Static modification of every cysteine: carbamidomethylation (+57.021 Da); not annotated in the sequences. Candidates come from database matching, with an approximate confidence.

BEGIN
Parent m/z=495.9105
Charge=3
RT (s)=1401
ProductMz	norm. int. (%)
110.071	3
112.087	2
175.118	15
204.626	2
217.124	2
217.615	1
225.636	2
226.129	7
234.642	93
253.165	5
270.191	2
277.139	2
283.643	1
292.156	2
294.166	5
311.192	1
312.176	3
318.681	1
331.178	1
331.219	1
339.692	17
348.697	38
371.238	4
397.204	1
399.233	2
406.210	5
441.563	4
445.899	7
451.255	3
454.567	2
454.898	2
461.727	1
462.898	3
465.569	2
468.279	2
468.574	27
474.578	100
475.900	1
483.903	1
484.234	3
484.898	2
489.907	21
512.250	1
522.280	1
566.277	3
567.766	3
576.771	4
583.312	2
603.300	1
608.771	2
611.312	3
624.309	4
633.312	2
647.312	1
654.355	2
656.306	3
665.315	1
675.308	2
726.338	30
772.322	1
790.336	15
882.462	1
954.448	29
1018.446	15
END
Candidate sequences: {"LREM(ox)EDIDHRR": "99%"}
PTMs: oxidation on M4; Elemental formula: C59H100N22O21S; Calculated mass: 1484.7154 Da; Precursor error: -3.9 ppm; Intensity explained: 84%; Bond coverage: 8 of 10; Organism: Homo sapiens; Neutral mass: 1484.710 Da; Residues whose order the peaks leave open: L1-R2, M4-E5
Fragment ions: 110.071 -> imm. H | 112.087 -> imm. R-NH3 | 175.118 -> y1 | 226.129 -> y3-NH3²⁺ | 234.642 -> y3²⁺ | 253.165 -> b2-NH3 | 270.191 -> b2 | 283.643 -> y4-NH3²⁺ | 292.156 -> y4²⁺ | 294.166 -> int(HR) | 331.219 -> y2 | 339.692 -> y5-H2O²⁺ | 348.697 -> y5²⁺ | 371.238 -> a3 | 397.204 -> y6-H2O²⁺ | 399.233 -> b3 | 406.210 -> y6²⁺ | 451.255 -> y3-NH3 | 461.727 -> y7-H2O²⁺ | 468.279 -> y3 | 474.578 -> prec-CH4SO³⁺ | 489.907 -> prec-H2O³⁺ | 522.280 -> int(IDHR) | 566.277 -> y4-NH3 | 576.771 -> y9-CH4SO²⁺ | 608.771 -> y9²⁺ | 611.312 -> b5-CH4SO | 647.312 -> a5 | 656.306 -> b10²⁺ | 675.308 -> b5 | 726.338 -> b6-CH4SO | 772.322 -> b6-H2O | 790.336 -> b6 | 954.448 -> b8-CH4SO | 1018.446 -> b8

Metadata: Sample organism: Homo sapiens. The proteins underwent trypsin digestion. Frag. method: HCD.